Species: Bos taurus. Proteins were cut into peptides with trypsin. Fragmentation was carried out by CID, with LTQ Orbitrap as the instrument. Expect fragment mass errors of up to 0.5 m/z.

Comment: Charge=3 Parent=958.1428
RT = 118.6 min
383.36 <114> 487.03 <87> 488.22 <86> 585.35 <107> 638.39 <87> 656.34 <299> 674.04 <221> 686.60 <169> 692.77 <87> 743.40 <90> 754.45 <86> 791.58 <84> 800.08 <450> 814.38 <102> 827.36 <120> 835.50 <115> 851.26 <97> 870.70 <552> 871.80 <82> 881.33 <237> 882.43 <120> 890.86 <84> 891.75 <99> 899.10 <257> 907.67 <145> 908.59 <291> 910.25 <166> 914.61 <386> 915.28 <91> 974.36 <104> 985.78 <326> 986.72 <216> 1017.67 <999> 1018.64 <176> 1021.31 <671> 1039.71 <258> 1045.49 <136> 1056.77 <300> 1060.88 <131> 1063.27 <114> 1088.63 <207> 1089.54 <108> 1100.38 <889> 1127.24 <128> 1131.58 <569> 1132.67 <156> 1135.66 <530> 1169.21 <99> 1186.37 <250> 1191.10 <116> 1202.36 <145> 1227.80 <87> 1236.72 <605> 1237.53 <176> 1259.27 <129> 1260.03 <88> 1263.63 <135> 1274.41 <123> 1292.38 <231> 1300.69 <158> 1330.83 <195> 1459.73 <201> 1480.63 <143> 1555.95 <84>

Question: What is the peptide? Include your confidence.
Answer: [Acetyl]-ADTATTASAAAASAANASTDAPPFQLGKPR
Confidence in the match: high
Close rivals: none found

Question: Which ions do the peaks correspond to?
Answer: {"y_3-NH3 or b_4-H2O": 383.36, "b_6-H2O": 585.35, "b_7-H2O": 656.34, "y_15²⁺": 800.08, "b_9-H2O": 814.38, "y_16²⁺": 835.50, "y_17²⁺": 870.70, "b_21-H2O²⁺": 908.59, "y_18²⁺": 914.61, "b_11": 974.36, "y_20²⁺": 985.78, "y_21²⁺": 1021.31, "y_9": 1039.71, "b_12": 1045.49, "y_22²⁺": 1056.77, "y_23²⁺": 1100.38, "y_24²⁺": 1135.66, "y_25²⁺": 1186.37, "y_26²⁺": 1236.72, "b_28-H2O²⁺": 1292.38, "b_17": 1459.73}

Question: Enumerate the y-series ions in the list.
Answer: y9, y15, y16, y17, y18, y20, y21, y22, y23, y24, y25 and y26.